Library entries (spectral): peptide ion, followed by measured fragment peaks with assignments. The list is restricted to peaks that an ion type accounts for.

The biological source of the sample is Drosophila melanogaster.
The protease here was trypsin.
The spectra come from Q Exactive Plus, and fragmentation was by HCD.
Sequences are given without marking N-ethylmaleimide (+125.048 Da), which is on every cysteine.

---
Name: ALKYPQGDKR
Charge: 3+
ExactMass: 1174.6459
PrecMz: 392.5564
MZ: [84.045, 84.082, 86.097, 101.072, 136.076, 157.134, 175.119, 185.129, 242.187, 292.166, 303.214, 331.182, 350.691, 368.877, 398.168, 432.223, 475.263, 476.288, 487.759, 496.270, 552.811, 603.322, 700.375, 863.439]
rel: [162, 328, 956, 69, 179, 999, 246, 221, 94, 128, 513, 166, 516, 159, 86, 410, 216, 93, 133, 655, 123, 84, 549, 106]
annotation: ["Imm-Q-NH3", "Imm-K-NH3", "Imm-L/I", "Imm-Q", "Imm-Y", "a2+", "y1+", "b2+", "int. LK", "int. KY", "y2+", "y8+++", "y6++", "y9+++", "int. PQGD", "y7++", "y4+", "b4+", "y8-NH3++", "y8++", "y9++", "y5+", "y6+", "y7+"]
Estimated confidence: very high

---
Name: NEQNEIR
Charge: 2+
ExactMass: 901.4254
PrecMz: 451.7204
MZ: [84.045, 86.097, 87.056, 101.072, 102.056, 112.088, 175.119, 216.098, 226.083, 244.093, 288.203, 372.152, 417.247, 531.289, 641.337, 642.325, 659.348]
rel: [292, 535, 520, 505, 286, 76, 999, 504, 284, 360, 409, 80, 159, 605, 99, 137, 763]
annotation: ["Imm-E-H2O", "Imm-L/I", "a1+", "Imm-Q", "Imm-E", "Imm-R-NH3", "y1+", "a2+", "b2-H2O+", "b2+", "y2+", "b3+", "y3+", "y4+", "y5-H2O+", "y5-NH3+", "y5+"]
Estimated confidence: very high